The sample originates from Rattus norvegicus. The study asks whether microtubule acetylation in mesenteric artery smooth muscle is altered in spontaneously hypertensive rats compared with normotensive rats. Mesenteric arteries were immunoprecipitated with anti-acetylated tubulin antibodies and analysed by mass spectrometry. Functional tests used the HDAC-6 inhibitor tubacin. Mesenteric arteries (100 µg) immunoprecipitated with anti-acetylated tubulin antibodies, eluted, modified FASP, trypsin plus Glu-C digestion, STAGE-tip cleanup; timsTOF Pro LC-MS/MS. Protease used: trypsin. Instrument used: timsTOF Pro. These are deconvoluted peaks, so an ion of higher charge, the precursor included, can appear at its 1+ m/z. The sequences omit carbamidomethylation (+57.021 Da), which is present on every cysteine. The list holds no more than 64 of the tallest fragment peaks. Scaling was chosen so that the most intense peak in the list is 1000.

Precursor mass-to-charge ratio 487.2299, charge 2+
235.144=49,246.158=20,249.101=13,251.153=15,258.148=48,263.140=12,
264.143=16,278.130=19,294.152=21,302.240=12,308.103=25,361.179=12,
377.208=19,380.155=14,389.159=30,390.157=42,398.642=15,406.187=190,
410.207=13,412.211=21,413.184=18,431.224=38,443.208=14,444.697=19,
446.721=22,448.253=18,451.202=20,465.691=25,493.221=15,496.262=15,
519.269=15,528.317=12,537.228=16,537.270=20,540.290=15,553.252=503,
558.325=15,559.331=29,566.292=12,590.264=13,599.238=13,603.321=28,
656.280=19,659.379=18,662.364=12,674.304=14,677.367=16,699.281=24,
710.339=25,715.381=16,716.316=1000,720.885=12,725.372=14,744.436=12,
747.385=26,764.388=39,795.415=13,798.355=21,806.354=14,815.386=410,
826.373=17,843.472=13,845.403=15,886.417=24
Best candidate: SAVYFCAR (99%)
Molecular formula: C43H64N12O12S | Precursor mass error: -3.6 ppm | Share of listed intensity explained: 72% | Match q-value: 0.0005 | Neutral mass: 972.445 Da | Termini: one end was not made by the enzyme | Order not fixed by the main ion series: A7-R8
Peak annotations: 246.158 y2, 406.187 y3, 553.252 y4, 716.316 y5, 815.386 y6, 886.417 y7, 258.148 b3, 389.159 y3-NH3, 699.281 y5-NH3, 798.355 y6-NH3, 235.144 int. VY-CO, 263.140 int. VY, 410.207 int. VYF